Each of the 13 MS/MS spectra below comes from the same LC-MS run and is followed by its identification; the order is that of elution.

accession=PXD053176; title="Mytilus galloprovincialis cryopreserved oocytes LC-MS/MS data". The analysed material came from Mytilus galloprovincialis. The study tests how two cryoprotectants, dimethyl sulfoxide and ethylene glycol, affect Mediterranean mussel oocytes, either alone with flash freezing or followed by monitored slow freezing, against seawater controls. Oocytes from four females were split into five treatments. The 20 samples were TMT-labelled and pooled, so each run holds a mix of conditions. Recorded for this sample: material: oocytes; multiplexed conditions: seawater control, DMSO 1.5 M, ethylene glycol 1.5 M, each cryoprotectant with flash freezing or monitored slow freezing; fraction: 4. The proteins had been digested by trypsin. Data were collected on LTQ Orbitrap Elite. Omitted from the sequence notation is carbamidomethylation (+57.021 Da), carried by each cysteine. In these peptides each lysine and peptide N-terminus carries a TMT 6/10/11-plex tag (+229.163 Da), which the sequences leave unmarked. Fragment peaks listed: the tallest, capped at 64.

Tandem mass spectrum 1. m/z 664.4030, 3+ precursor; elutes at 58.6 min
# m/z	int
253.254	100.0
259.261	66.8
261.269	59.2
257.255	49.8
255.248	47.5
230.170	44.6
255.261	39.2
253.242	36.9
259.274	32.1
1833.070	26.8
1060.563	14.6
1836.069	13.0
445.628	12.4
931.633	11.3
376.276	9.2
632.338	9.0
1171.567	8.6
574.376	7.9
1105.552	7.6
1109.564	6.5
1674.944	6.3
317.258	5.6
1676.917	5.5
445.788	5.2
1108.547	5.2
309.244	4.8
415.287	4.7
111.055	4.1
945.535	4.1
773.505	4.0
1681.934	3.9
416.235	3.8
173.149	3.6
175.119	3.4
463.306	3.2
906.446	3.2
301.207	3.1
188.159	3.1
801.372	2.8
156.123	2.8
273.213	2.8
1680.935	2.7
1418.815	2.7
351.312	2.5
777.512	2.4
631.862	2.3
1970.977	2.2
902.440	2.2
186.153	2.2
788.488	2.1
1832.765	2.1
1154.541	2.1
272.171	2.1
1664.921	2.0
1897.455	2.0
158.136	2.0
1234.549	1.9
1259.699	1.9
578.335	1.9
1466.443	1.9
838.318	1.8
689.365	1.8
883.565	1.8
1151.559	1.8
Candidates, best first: {"ADGKDDKPTK": "90%"}
Labelled peaks: tag ion at 230.17, a1 at 273.21, b1 at 301.21, y1 at 376.28, b2 at 416.24, y3 at 574.38, y8++ at 788.49, y4 at 931.63, b5 at 945.54, b6 at 1060.56

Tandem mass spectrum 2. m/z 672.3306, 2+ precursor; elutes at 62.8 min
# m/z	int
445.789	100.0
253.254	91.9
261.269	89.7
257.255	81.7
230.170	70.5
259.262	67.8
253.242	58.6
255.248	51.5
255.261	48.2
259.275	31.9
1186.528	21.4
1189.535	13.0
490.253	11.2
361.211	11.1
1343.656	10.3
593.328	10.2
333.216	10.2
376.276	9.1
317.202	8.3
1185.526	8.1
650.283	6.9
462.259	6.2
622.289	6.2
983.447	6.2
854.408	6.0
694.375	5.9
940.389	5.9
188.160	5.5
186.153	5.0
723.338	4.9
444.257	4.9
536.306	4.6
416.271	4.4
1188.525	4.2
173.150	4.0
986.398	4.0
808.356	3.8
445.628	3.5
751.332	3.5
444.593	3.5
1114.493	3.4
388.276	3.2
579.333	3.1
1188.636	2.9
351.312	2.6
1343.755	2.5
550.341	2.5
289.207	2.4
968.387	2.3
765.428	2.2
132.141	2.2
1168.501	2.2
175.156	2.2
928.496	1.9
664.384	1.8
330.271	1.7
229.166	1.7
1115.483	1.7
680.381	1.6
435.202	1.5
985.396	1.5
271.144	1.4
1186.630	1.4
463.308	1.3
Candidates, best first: {"MECTGCK": "90%"}
Labelled peaks: tag ion at 230.17, a1 at 333.22, b1 at 361.21, y1 at 376.28, a2 at 462.26, b2 at 490.25, y2 at 536.31, y3 at 593.33, a3 at 622.29, b3 at 650.28, y4 at 694.38, a4 at 723.34, b4 at 751.33, b5 at 808.36, y5 at 854.41, a6 at 940.39, b6 at 968.39, y6 at 983.45, parent at 1343.66
Probably co-isolated: SVYTNSSK, 2+, precursor 672.38. Ions: b2 at 416.27, y2 at 463.31, y3 at 550.34, b3 at 579.33, y4 at 664.38, b4 at 680.38, y5 at 765.43, y6 at 928.50

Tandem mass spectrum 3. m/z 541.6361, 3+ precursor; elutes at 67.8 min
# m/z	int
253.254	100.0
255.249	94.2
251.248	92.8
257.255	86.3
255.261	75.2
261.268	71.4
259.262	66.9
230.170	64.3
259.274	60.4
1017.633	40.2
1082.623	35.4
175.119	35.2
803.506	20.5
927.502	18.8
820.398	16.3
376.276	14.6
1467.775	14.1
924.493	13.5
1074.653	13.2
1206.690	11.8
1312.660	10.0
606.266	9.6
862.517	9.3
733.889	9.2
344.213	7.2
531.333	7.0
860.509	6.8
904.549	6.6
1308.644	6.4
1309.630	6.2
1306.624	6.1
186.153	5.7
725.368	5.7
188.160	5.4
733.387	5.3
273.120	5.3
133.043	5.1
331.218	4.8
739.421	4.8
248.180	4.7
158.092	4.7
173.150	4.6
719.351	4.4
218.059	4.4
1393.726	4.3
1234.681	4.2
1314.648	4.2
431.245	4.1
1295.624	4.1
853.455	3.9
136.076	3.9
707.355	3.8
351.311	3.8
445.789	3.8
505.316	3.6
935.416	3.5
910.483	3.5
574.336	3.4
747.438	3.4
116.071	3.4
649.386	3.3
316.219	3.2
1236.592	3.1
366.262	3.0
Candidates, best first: {"TKDTLGCVDR": "90%"}
Labelled peaks: immonium C(cam) at 133.04, y1-NH3 at 158.09, y1 at 175.12, tag ion at 230.17, y2-NH3 at 273.12, b1 at 331.22, y5 at 606.27, y6 at 719.35, b3 at 803.51, y7 at 820.40, b4 at 904.55, y8 at 935.42, b5 at 1017.63, b6 at 1074.65, a7 at 1206.69, b7 at 1234.68

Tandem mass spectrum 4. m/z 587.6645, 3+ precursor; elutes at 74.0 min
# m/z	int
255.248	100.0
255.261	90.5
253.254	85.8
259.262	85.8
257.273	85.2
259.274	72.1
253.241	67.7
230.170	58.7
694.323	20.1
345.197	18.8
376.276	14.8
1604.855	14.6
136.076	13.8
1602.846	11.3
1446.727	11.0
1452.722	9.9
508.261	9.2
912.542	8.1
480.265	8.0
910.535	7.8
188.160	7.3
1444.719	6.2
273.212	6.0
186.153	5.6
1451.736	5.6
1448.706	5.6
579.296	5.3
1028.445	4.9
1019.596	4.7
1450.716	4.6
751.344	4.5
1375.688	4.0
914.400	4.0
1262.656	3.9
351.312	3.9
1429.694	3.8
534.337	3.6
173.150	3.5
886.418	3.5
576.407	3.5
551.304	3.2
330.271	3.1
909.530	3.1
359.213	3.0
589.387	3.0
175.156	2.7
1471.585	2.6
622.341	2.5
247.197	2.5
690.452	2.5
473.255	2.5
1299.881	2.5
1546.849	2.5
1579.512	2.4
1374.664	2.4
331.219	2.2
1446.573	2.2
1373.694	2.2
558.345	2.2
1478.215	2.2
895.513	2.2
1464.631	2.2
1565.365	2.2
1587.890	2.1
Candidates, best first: {"DYADGYNKK": "90%"}
Labelled peaks: immonium Y at 136.08, tag ion at 230.17, b1 at 345.20, y1 at 376.28, a2 at 480.27, b2 at 508.26, y5++ at 534.34, a3 at 551.30, b3 at 579.30, b4 at 694.32, b5 at 751.34, a6 at 886.42, b6 at 914.40, b7 at 1028.45

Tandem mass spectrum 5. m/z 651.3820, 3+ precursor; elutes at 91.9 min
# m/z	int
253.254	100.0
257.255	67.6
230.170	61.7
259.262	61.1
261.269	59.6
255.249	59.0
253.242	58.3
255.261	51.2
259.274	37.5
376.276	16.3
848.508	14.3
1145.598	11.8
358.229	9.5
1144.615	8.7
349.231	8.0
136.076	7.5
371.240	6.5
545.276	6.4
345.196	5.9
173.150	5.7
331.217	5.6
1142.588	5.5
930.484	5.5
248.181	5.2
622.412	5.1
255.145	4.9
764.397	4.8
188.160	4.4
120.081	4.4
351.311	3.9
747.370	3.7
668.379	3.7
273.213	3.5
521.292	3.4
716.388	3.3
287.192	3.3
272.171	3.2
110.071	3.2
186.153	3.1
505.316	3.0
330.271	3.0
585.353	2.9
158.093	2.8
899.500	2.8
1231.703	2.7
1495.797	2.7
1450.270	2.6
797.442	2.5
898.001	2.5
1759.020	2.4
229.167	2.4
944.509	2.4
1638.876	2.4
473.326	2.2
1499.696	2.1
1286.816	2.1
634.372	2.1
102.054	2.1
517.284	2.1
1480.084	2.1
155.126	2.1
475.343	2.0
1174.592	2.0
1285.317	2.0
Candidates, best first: {"DAETTKPEFVK": "90%"}
Labelled peaks: immonium E at 102.05, immonium F at 120.08, tag ion at 230.17, b1 at 345.20, y1 at 376.28, y2 at 475.34, a3 at 517.28, b3 at 545.28, y3 at 622.41, b5 at 747.37, y5 at 848.51

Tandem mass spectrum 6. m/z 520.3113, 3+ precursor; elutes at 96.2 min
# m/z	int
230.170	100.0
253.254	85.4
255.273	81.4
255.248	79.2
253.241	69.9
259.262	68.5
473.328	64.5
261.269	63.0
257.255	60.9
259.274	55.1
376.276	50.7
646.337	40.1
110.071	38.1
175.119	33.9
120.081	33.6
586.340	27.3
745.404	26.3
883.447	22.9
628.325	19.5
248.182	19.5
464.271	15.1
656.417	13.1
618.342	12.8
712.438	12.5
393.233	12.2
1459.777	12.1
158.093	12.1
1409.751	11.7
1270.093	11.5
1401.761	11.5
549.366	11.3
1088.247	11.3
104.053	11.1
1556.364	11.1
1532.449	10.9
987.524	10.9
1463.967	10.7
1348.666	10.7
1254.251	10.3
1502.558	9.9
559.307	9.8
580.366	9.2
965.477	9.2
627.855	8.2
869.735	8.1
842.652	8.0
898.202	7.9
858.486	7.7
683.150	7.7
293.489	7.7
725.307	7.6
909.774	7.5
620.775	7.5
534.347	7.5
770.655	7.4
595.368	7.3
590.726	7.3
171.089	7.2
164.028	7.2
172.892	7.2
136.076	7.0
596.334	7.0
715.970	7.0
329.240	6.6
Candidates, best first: {"NSQSVIEVPK": "99%"}
Labelled peaks: tag ion at 230.17, y1 at 376.28, y2 at 473.33, b3 at 559.31, a4 at 618.34, b4-H2O at 628.33, b4 at 646.34, b5 at 745.40, b6 at 858.49, b7 at 987.52

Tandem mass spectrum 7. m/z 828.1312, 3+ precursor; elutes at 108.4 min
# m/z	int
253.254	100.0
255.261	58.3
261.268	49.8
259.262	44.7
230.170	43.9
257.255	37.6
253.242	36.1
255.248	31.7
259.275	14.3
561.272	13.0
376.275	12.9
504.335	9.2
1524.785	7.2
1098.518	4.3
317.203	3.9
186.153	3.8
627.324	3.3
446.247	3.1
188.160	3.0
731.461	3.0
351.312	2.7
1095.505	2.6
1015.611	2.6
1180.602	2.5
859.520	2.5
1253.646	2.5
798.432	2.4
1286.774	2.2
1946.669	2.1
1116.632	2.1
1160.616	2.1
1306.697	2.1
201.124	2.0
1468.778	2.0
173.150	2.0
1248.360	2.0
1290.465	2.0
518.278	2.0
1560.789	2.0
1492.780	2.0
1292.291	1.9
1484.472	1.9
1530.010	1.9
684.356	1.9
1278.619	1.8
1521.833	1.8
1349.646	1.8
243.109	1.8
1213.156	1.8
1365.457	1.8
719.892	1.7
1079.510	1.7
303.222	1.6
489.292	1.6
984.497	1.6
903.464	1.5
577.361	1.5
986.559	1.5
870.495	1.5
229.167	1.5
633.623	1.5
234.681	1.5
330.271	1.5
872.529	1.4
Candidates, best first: {"SEDYGKDLTGVQNLQK": "90%"}
Labelled peaks: tag ion at 230.17, b1 at 317.20, y1 at 376.28, b2 at 446.25, y2 at 504.34, b3 at 561.27, b7++ at 627.32, y4 at 731.46, y5 at 859.52, y7 at 1015.61, b7 at 1253.65, b10 at 1524.79

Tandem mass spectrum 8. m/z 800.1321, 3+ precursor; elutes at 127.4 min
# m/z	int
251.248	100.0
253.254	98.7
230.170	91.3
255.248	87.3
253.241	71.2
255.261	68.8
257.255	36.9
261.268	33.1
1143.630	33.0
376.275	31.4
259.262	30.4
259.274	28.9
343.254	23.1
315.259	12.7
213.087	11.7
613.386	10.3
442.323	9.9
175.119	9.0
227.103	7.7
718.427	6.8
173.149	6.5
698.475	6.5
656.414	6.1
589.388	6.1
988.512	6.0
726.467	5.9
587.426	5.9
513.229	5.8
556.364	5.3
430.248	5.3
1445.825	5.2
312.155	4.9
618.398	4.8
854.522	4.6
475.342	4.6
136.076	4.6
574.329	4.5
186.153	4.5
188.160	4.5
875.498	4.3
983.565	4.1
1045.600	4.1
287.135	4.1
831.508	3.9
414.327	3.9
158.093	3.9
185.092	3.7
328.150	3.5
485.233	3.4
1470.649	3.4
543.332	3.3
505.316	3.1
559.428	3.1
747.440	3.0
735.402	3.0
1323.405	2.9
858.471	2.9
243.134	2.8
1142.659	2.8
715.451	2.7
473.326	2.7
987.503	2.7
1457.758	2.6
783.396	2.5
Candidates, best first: {"KAPSGEDLPDVLENVK": "90%"}
Labelled peaks: tag ion at 230.17, y1 at 376.28, y2 at 475.34, a1 at 559.43, b1 at 587.43, y3 at 589.39, y4 at 718.43, y5 at 831.51, y7 at 1045.60, y8 at 1142.66, b7 at 1143.63
Probably co-isolated: LVNGIQELEK, 2+, precursor 800.99. Ions: b2 at 442.32, y2 at 505.32, b3 at 556.36, b4 at 613.39, y3 at 618.40, b5 at 726.47, y4 at 747.44, b6 at 854.52, y5 at 875.50, b7 at 983.57

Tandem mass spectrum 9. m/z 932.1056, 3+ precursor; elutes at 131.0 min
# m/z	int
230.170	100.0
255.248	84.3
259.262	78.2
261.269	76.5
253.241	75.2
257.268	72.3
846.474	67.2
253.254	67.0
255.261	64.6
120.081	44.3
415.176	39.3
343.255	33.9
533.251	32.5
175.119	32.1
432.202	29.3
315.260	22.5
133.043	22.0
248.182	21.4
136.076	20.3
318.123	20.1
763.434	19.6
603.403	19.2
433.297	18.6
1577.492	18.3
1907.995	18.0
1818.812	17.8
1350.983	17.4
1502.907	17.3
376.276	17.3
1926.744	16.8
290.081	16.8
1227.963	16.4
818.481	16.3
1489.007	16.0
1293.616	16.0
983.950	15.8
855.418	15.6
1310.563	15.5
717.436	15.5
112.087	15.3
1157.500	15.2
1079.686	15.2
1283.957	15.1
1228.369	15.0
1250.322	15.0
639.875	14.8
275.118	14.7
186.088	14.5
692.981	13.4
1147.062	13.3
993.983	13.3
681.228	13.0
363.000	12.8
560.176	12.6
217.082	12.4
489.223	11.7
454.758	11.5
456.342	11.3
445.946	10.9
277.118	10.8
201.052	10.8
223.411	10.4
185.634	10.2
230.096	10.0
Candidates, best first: {"LLSSSEPSRCEYAFEFETPCR": "90%"}
Labelled peaks: immonium R-NH3 at 112.09, immonium F at 120.08, immonium C(cam) at 133.04, immonium Y at 136.08, y1 at 175.12, tag ion at 230.17, a1 at 315.26, y2-NH3 at 318.12, b1 at 343.26, y3-NH3 at 415.18, y3 at 432.20, b2 at 456.34, y4 at 533.25, b5 at 717.44, a6 at 818.48, b6 at 846.47, b13++ at 855.42

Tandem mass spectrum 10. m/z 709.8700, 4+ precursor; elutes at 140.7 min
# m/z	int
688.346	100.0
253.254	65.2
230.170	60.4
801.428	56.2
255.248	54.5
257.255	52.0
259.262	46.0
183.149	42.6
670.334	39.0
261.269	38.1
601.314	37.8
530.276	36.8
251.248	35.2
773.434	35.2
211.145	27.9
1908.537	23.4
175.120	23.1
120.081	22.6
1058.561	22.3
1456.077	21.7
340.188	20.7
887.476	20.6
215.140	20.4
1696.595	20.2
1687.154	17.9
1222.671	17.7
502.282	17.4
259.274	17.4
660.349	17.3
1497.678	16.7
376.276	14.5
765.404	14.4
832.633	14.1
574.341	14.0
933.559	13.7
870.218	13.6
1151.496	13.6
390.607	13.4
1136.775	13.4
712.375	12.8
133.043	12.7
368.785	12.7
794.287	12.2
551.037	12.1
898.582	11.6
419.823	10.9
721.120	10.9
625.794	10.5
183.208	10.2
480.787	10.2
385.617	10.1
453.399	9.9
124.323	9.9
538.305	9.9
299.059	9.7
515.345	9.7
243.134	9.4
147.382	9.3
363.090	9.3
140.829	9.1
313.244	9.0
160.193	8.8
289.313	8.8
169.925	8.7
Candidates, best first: {"GNEASLPLELCSNFDADEIKR": "90%"}
Labelled peaks: immonium F at 120.08, immonium C(cam) at 133.04, y1 at 175.12, tag ion at 230.17, internal PLE at 340.19, y6++ at 480.79, a3 at 502.28, y2-NH3 at 515.35, b3 at 530.28, y7++ at 538.31, b4 at 601.31, y9-NH3++ at 660.35, b5-H2O at 670.33, b5 at 688.35, y10++ at 712.38, a6 at 773.43, b6 at 801.43, y7-NH3 at 1058.56, y8 at 1222.67

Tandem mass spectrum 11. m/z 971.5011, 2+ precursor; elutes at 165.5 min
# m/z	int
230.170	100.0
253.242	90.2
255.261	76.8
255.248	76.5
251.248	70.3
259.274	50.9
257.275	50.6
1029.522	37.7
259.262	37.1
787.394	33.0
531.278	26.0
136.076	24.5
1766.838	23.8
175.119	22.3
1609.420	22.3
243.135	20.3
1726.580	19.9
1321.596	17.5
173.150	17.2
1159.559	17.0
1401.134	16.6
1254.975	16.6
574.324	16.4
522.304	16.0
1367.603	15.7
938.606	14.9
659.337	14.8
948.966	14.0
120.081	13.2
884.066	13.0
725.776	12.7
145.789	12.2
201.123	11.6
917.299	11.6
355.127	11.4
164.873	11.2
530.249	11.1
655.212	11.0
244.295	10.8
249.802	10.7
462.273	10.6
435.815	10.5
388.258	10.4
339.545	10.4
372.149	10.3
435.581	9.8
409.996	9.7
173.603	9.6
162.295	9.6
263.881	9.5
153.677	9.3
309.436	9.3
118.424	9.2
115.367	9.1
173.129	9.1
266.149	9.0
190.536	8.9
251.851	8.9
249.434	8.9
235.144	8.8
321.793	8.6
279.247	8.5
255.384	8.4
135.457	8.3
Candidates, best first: {"WDQQLEVYEFSIR": "90%"}
Labelled peaks: immonium F at 120.08, immonium Y at 136.08, y1 at 175.12, tag ion at 230.17, a1 at 388.26, y4 at 522.30, b2 at 531.28, b3 at 659.34, b4 at 787.39, b6 at 1029.52

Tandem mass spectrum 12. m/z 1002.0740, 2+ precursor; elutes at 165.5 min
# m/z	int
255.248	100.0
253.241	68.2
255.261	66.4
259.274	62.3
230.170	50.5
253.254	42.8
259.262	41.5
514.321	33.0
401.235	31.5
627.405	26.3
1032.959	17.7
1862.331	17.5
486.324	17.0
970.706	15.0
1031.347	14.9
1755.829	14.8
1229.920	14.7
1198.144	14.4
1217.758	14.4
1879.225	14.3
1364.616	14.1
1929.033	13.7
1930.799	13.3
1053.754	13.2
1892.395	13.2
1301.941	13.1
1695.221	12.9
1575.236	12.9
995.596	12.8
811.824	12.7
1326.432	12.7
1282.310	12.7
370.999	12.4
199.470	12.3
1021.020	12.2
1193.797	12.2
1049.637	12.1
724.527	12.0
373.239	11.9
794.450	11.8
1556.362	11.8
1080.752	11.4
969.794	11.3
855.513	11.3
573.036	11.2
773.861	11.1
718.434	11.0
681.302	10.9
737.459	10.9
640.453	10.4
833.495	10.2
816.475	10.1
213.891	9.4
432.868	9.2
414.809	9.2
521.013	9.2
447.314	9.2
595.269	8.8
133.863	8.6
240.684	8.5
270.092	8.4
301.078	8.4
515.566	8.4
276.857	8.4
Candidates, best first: {"GNLIIDSLDGSLEAK": "90%"}
Labelled peaks: tag ion at 230.17, a2 at 373.24, b2 at 401.24, y2 at 447.31, a3 at 486.32, b3 at 514.32, b4 at 627.41, y6-NH3 at 816.48, y6 at 833.50, b6 at 855.51

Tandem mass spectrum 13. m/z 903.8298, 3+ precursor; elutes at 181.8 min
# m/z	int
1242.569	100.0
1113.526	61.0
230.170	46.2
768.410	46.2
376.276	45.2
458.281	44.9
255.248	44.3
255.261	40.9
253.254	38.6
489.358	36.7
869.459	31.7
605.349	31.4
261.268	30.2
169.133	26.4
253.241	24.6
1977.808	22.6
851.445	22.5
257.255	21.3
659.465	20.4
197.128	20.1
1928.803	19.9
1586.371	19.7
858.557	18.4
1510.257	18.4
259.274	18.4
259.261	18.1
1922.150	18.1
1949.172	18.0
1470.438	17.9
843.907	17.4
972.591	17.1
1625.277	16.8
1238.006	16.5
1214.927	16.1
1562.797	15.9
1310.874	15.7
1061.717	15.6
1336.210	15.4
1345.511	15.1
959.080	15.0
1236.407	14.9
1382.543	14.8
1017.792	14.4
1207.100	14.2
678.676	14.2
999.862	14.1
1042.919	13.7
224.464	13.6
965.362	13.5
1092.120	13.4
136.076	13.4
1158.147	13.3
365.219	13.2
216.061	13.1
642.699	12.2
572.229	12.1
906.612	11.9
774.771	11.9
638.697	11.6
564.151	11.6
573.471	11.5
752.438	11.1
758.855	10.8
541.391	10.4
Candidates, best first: {"IDFYTEDEPVVSINAQGLLK": "99%"}
Labelled peaks: immonium Y at 136.08, tag ion at 230.17, y1 at 376.28, b2 at 458.28, y2 at 489.36, b3 at 605.35, y4 at 659.47, b4 at 768.41, b5-H2O at 851.45, y6 at 858.56, b5 at 869.46, y7 at 972.59, b7 at 1113.53, b8 at 1242.57